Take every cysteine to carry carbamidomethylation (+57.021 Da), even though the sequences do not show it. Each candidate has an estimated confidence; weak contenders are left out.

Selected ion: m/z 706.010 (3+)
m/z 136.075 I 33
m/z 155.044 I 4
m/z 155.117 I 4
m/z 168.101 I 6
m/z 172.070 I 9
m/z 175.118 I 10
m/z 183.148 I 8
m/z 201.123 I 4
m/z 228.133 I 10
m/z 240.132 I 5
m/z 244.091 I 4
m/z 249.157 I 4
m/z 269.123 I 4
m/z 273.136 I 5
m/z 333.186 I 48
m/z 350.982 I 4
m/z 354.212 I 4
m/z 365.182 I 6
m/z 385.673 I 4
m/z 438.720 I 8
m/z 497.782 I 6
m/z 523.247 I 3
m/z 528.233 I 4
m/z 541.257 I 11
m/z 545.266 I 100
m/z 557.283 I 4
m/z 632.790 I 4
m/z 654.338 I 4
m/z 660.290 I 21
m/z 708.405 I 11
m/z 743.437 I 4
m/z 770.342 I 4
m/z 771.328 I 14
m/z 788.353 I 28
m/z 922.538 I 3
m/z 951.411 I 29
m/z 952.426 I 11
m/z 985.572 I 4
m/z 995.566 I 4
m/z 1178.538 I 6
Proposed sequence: GNPLSQDILNLYQDPDGTR 0.99
PTMs: none; Formula: C90H142N26O33; Share of listed intensity explained: 79%; Bonds covered: 9 of 18; Protein: CCR4-NOT transcription complex subunit 6-like (CNOT6L, Q96LI5); Position in protein: 134-152; Residues whose order the peaks leave open: G1-N2, L4-L9, N10-L11, P15-D16, G17-T18
Labelled peaks:
136.075,Y immonium
155.044,b2-NH3
172.070,b2
175.118,y1
201.123,internal-LS
228.133,internal-LN
244.091,internal-QD
269.123,b3
273.136,y5 2+
333.186,y3
365.182,b4-NH3
385.673,y7-H2O 2+
528.233,y5-NH3
541.257,internal-PLSQD
545.266,y5
654.338,internal-PLSQDI
660.290,y6
770.342,y7-H2O
771.328,y7-NH3
788.353,y7
951.411,y8
1178.538,y10

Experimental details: The sample material stems from Homo sapiens. Proteolysis was carried out with trypsin. Fragmentation by HCD.